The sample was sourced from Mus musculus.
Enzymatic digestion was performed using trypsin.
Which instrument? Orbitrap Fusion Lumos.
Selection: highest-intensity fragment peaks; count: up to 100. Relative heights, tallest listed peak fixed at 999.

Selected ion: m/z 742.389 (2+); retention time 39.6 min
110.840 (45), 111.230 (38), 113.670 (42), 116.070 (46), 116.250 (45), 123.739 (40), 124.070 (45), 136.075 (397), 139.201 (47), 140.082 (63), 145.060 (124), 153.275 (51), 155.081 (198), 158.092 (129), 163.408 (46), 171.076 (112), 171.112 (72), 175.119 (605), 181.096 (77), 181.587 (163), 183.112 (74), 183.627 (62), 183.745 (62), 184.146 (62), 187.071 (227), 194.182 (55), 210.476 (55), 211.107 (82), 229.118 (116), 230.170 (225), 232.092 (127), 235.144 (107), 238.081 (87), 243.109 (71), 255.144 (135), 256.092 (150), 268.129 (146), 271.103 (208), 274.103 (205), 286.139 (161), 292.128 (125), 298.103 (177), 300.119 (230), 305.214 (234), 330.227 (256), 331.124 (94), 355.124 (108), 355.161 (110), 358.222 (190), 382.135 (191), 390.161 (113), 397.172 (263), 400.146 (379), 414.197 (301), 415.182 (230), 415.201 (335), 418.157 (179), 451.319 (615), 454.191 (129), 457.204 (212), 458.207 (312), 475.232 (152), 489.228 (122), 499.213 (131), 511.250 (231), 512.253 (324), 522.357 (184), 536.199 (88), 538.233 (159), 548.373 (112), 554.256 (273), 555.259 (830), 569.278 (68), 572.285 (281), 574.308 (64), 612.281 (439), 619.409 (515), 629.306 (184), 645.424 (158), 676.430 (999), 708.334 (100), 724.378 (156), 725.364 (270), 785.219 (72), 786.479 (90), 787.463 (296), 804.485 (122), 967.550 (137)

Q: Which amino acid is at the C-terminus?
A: Residue: lysine (K).

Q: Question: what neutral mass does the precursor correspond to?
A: Multiplying (m/z − 1.00728) by 2 gives a neutral mass of 1482.763 Da.

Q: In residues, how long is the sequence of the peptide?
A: A total of 12 residues.

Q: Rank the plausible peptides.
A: SGSGEVYQGPAK(tmtpro)
Posterior probability: 99%

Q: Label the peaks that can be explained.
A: y4 (676.430), y1 (451.319), y3 (619.409), immonium Y (136.075), b5-H2O (400.146), y5-NH3 (787.463), intact tag (305.214), b4-H2O (271.103), int(SGE) (274.103), y2 (522.357), b5 (418.157), int(GEV) (286.139), int(SGE-H2O) (256.092), int(GEV-H2O) (268.129), y6 (967.550), b6-H2O (499.213), b3 (232.092), b2 (145.060), y5 (804.485), a5 (390.161), int(GSGE) (331.124)

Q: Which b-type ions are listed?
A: b2, b3 and b5.

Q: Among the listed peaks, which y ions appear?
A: y1, y2, y3, y4, y5 and y6.

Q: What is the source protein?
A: Peroxisomal multifunctional enzyme type 2 (Hsd17b4, P51660), residues 669 to 680.